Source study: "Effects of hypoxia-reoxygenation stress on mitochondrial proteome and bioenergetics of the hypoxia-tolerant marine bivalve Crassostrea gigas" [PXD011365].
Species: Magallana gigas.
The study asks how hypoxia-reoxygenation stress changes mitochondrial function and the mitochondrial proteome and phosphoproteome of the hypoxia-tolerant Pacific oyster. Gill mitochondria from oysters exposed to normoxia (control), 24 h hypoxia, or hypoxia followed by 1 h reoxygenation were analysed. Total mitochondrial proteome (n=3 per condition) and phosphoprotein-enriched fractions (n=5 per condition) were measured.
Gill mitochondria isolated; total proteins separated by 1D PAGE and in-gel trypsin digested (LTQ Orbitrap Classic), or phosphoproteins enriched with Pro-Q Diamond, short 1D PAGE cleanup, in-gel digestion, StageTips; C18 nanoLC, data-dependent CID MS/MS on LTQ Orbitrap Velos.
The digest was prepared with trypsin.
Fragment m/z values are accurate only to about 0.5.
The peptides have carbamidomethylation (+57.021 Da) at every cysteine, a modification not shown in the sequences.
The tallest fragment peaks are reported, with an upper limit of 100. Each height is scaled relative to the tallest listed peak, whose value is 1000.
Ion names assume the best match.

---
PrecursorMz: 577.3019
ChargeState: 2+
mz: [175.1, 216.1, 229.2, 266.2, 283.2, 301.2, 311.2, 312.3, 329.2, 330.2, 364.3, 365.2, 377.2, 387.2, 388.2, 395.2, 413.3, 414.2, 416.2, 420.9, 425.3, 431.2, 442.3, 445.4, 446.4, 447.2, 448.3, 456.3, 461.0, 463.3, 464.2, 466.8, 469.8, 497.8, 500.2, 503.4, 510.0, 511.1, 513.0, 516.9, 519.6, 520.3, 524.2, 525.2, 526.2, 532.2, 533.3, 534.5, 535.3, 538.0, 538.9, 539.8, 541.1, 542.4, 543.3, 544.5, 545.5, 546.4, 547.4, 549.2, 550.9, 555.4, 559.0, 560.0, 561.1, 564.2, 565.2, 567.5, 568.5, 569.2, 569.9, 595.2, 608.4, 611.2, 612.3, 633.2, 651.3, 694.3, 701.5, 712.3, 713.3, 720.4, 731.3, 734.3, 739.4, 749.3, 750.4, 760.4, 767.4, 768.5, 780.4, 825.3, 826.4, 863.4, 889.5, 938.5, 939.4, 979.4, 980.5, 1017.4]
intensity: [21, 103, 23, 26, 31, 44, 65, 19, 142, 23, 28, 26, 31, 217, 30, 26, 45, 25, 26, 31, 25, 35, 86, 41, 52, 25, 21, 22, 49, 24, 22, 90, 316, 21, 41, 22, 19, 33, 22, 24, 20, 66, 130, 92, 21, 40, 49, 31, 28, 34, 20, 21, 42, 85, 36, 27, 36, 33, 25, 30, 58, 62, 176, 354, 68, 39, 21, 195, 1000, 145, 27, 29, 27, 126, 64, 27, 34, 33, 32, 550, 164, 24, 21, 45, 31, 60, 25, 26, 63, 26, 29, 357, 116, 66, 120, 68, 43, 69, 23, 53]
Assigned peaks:
175.1  y1 +R
387.2  y3 +PD
524.2  y4 +H
611.2  y5 +S
712.3  y6 +T
825.3  y7 +I
938.5  y8 +L
469.8  y8^2
216.1  b2 +NT
329.2  b3 +L
442.3  b4 +I
767.4  b7 +TSH
979.4  b9 +PD
694.3  y6-H2O
749.3  b7-H2O
301.2  a3
568.5  prec-H2O^2
388.2  y3 M+1
713.3  y6 M+1
768.5  b7 M+1
826.4  y7 M+1
939.4  y8 M+1
980.5  b9 M+1
Putative peptide: NTLITSHPDR 0.99
PTMs: none
Calculated monoisotopic mass: 1152.5887 Da
Error: +0.4 ppm
Share of listed intensity explained: 52%
Bonds covered: 7 of 9
Stretches of unproven order: N1-T2, P8-D9